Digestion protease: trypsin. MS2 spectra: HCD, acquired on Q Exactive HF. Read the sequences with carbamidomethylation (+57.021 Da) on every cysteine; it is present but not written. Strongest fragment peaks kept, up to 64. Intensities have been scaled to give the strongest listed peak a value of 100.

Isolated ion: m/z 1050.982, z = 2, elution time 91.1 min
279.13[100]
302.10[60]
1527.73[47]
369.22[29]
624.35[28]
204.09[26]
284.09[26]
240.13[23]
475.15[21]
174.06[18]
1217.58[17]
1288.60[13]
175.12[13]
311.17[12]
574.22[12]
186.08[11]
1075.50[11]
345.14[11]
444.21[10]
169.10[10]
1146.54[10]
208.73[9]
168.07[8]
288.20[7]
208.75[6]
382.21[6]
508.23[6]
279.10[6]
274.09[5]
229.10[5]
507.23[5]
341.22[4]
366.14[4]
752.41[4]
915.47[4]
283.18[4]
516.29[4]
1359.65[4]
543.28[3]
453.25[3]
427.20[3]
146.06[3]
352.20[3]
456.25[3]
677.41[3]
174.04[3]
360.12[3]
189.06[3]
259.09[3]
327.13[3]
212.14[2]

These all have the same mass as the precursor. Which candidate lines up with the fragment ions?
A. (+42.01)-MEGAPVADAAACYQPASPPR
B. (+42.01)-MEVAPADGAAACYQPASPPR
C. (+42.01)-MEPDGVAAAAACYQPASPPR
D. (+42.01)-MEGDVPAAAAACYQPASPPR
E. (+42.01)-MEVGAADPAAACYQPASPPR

Candidate D.

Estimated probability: 99%
Fragment ions: 146.06 = a(1), 174.06 = b(1), 175.12 = y(1), 240.13 = internal PAA, 284.09 = internal EGD-18, 302.10 = internal EGD, 311.17 = internal PAAA, 352.20 = y(3)-17, 360.12 = b(3), 369.22 = y(3), 382.21 = internal PAAAA, 453.25 = internal PAAAAA, 456.25 = y(4), 475.15 = b(4), 574.22 = b(5), 624.35 = y(6), 752.41 = y(7), 915.47 = y(8), 1075.50 = y(9), 1146.54 = y(10), 1217.58 = y(11), 1288.60 = y(12), 1359.65 = y(13), 1527.73 = y(15)